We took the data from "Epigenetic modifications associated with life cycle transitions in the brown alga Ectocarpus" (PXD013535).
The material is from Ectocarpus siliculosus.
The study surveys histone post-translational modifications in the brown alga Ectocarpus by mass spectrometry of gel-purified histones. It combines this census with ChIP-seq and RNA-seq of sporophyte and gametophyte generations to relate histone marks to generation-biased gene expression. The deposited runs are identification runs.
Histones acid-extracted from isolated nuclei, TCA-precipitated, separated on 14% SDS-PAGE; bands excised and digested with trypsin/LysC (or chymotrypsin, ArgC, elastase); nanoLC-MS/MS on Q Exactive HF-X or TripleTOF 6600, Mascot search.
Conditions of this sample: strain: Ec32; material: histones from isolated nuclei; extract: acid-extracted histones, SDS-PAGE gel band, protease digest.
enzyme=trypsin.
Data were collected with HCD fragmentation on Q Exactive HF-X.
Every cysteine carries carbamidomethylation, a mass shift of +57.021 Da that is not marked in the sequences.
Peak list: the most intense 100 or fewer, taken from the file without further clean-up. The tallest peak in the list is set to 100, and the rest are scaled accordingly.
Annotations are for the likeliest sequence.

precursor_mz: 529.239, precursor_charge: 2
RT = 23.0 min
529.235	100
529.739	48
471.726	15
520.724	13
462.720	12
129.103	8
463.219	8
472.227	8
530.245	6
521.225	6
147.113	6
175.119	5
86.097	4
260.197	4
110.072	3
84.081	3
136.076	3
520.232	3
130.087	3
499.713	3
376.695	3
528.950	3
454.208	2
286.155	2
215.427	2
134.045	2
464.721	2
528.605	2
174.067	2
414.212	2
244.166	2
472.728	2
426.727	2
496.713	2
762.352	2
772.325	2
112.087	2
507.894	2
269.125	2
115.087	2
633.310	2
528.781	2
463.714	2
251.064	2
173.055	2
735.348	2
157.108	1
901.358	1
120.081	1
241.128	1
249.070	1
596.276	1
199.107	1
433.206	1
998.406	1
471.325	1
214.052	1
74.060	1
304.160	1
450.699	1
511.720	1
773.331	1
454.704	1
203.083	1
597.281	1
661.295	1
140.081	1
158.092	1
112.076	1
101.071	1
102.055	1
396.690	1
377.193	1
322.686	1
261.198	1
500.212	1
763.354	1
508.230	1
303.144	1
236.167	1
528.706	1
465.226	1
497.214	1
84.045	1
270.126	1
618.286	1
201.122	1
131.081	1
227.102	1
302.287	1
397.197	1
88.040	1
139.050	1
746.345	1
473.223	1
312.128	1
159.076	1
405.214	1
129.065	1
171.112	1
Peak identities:
  134.045 y1
  249.070 y2
  772.325 y6
  901.358 y7
  286.155 b2
  596.276 b4
  376.695 b5²⁺
  405.214 b6²⁺
  462.720 b7²⁺
  269.125 b2-NH3
  735.348 b5-NH3
  396.690 b6-NH3²⁺
  454.208 b7-NH3²⁺
  520.232 precursor-H2O²⁺
  520.724 precursor-NH3²⁺
  529.235 precursor²⁺
  377.193 int. YRG
  84.045 Imm-E-H2O
  88.040 Imm-D
  102.055 Imm-E
  112.087 Imm-R-NH3
  120.081 Imm-F
  136.076 Imm-Y
  270.126 b2-NH3 isotope
  463.219 b7²⁺ isotope
  521.225 precursor-NH3²⁺ isotope
  529.739 precursor²⁺ isotope
  530.245 precursor²⁺ 2nd isotope
  597.281 b4 isotope
  773.331 y6 isotope
Proposed peptide: REFYRGDD 0.99
PTMs: none
Share of listed intensity explained: 63%
Bonds covered: 6 of 7
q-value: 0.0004
Source protein: RHD3b, RHD3/Sey1 family GTPase involved in the ER-to-Golgi traffic (RHD3b, D7FSH8)
Species: Ectocarpus siliculosus
Residues the ladder does not order: F3-Y4